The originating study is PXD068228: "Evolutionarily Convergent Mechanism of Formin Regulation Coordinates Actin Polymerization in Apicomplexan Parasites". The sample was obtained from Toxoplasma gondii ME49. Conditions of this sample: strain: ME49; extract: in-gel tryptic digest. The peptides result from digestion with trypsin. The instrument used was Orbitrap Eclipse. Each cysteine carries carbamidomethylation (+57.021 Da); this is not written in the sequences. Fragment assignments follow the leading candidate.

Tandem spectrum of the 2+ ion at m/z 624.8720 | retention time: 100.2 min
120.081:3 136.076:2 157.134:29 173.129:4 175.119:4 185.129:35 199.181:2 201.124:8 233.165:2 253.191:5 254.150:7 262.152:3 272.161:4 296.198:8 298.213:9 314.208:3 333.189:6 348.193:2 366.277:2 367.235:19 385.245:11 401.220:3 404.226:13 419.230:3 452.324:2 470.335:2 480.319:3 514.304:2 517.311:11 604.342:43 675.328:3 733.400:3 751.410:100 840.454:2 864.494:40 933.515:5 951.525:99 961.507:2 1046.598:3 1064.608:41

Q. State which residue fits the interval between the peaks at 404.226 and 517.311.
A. The separation is 113.085, consistent with leucine or isoleucine (L/I) at residue mass 113.084.

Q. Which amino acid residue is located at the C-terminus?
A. R, that is, arginine.

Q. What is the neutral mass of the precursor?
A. The calculation (m/z − 1.00728) × 2 returns 1247.729 Da.

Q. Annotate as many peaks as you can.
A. imm F 120.081; a2 157.134; internal LS-28 173.129; y1 175.119; b2 185.129; internal LS 201.124; internal SLA-18 254.150; y2 262.152; internal SLA 272.161; internal LLS-18 296.198; b3 298.213; internal LLS 314.208; y3 333.189; internal SLF 348.193; b4-18 367.235; b4 385.245; y4 404.226; internal FSLA 419.230; b5-18 480.319; y5 517.311; y6 604.342; y7-18 733.400; y7 751.410; y8 864.494; y9-18 933.515; y9 951.525; y10-18 1046.598; y10 1064.608

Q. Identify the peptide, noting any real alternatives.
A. ALLSLFSLAASR - 0.99